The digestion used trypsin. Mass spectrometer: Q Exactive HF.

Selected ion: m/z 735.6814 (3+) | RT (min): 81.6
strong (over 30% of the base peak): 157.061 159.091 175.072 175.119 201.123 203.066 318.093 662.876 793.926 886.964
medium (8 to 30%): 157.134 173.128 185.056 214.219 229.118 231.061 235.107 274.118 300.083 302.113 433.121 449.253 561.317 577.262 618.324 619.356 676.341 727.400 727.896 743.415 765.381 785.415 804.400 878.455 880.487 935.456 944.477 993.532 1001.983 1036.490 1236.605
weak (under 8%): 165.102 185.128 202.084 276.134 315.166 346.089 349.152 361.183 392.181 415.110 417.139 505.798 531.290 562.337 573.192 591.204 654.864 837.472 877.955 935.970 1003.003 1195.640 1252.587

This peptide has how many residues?
It contains 18 residues.

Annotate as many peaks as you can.
159.091 [immonium W] | 175.072 [a2] | 175.119 [y1] | 185.056 [b2-H2O] | 202.084 [SN internal] | 203.066 [b2] | 231.061 [DD internal] | 235.107 [FS internal] | 274.118 [DW-CO internal] | 300.083 [b3-H2O] | 302.113 [DW internal] | 315.166 [SNI internal] | 318.093 [b3] | 346.089 [DDD internal] | 349.152 [FSN internal] | 415.110 [b4-H2O] | 417.139 [DDW internal] | 433.121 [b4] | 449.253 [y7++] | 505.798 [y8++] | 562.337 [y9++] | 619.356 [y10++] | 662.876 [y11++] | 727.400 [y12-H2O++] | 727.896 [y12-NH3++] | 743.415 [y6-NH3] | 785.415 [y13-NH3++] | 793.926 [y13++] | 877.955 [y14-H2O++] | 878.455 [y14-NH3++] | 880.487 [y7-NH3] | 886.964 [y14++] | 935.970 [y15-NH3++] | 944.477 [y15++] | 1001.983 [y16++]

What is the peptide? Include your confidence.
SDDDWDFSNIIHTLTNRR
Estimated confidence: 0.99
Likely interfering peptide: DLYANVVLSGGTTM[+15.9949]FSGIADR (3+, m/z 735.03): 229.118 [b2] | 361.183 [y3] | 392.181 [b3] | 531.290 [y5] | 577.262 [b5] | 618.324 [y6]